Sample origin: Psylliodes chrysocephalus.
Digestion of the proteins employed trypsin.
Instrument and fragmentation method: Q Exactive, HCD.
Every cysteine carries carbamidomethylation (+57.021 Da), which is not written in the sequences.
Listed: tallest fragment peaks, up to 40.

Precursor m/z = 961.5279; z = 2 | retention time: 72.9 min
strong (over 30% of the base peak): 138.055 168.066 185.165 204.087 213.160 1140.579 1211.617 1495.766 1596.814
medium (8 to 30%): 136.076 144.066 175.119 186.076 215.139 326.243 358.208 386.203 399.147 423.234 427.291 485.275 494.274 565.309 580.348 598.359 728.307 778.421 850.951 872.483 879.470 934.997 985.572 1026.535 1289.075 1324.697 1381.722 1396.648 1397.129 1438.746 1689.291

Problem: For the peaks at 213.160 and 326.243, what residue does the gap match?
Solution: The spacing comes out at 113.083. That corresponds to leucine or isoleucine (L/I), residue mass 113.084.

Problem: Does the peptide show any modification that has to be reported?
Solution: Negative.

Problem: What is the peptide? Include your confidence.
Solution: {"VLITGGGIANFTNVAATFR": 0.99}

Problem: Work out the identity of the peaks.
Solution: y1 at 175.119, a2 at 185.165, b2 at 213.160, internal IT at 215.139, b3 at 326.243, internal TNVA at 386.203, y3 at 423.234, b4 at 427.291, y4 at 494.274, y5 at 565.309, b7-H2O at 580.348, b7 at 598.359, y7 at 778.421, y8 at 879.470, y9 at 1026.535, y10 at 1140.579, y11 at 1211.617, y12 at 1324.697, y13 at 1381.722, y14 at 1438.746, y15 at 1495.766, y16 at 1596.814

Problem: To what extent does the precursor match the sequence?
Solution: Theoretical m/z = 961.5283, thus error = -0.5 ppm.

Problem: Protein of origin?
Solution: ATP-citrate synthase (PSYICH_LOCUS3022, A0A9P0CK62), residues 336 to 354.

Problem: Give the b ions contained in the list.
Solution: b2, b3, b4 and b7.

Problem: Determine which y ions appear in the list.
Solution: y1, y3, y4, y5, y7, y8, y9, y10, y11, y12, y13, y14, y15 and y16.